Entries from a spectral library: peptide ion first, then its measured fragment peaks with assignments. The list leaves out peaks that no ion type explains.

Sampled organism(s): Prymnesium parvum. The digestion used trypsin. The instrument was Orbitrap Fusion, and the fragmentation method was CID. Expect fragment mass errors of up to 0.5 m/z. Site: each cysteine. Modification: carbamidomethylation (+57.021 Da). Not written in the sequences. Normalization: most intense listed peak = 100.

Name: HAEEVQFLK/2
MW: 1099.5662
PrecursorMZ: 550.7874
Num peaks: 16
181.13 6 a(2)
209.16 44 b(2)
260.22 8 y(2)
320.22 10 b(3)-H2O
338.17 8 b(3)
407.25 16 y(3)
449.18 12 b(4)-H2O
467.28 13 b(4)
541.78 100 precursor-H2O(2+)
694.29 29 b(6)
763.48 22 y(6)
841.39 37 b(7)
874.43 8 y(7)-H2O
892.45 87 y(7)
954.52 37 b(8)
963.55 48 y(8)
Estimated probability: 99%

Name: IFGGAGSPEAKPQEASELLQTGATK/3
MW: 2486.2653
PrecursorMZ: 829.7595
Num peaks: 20
418.23 12 a(5)
446.17 12 b(5)
477.28 26 y(5)
572.31 24 b(7)-H2O
590.29 25 b(7)
605.30 43 y(6)
685.44 13 b(14)(2+)
718.42 52 y(7)
736.91 11 y(14)(2+)
885.50 26 b(18)(2+)
941.98 19 b(19)(2+)
949.51 100 y(18)(2+)
992.96 14 y(19)(2+)
1006.07 13 b(20)(2+)
1021.54 67 y(20)(2+)
1047.58 20 y(10)
1057.17 17 y(21)(2+)
1084.97 12 b(22)(2+)
1105.09 14 y(23)-H2O(2+)
1114.07 70 y(23)(2+)
Estimated probability: 99%

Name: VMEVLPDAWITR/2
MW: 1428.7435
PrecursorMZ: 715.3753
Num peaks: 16
231.16 3 b(2)
360.21 12 b(3)
431.26 3 a(4)
441.34 5 b(4)-H2O
459.25 12 b(4)
544.29 10 a(5)
554.31 3 b(5)-H2O
572.38 42 b(5)
575.34 3 y(4)
600.31 3 y(10)(2+)
855.45 2 b(8)
858.49 100 y(7)
859.62 1 y(7) iso1
971.58 26 y(8)
1070.61 8 y(9)
1199.63 8 y(10)
Estimated probability: 99%

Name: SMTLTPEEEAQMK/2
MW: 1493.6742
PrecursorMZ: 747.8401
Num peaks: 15
260.18 6 y(2)-H2O
302.19 10 b(3)-H2O
320.15 14 b(3)
405.24 5 a(4)
415.19 18 b(4)-H2O
433.14 8 b(4)
477.24 5 y(4)
481.34 4 y(8)(2+)
506.24 6 a(5)
516.22 50 b(5)-H2O
534.27 53 b(5)
639.28 17 y(11)(2+)
738.95 5 precursor-H2O(2+)
961.52 100 y(8)
1062.52 20 y(9)
Estimated probability: 99%

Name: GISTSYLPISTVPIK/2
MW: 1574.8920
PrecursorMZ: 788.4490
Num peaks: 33
341.15 3 b(4)-H2O
357.31 28 y(3)
358.26 6 y(3) iso1
428.16 6 b(5)-H2O
446.21 7 b(5)
456.32 5 y(4)
591.31 12 b(6)-H2O
592.15 4 b(6)-H2O iso1
609.31 12 b(6)
644.42 8 y(6)
645.35 2 y(6) iso1
703.35 5 y(13)(2+)
704.30 24 b(7)-H2O
722.43 32 b(7)
723.31 10 b(7) iso1
779.45 6 precursor-H2O(2+)
854.54 100 y(8)
855.53 33 y(8) iso1
932.51 3 b(9)
967.65 35 y(9)
968.67 12 y(9) iso1
1019.57 2 b(10)
1120.56 3 b(11)
1130.69 24 y(10)
1131.68 16 y(10) iso1
1201.70 11 b(12)-H2O
1202.74 5 b(12)-H2O iso1
1217.74 12 y(11)
1218.69 6 y(11) iso1
1219.64 18 b(12)
1220.58 10 b(12) iso1
1318.88 2 y(12)
1429.79 2 b(14)
Estimated probability: 99%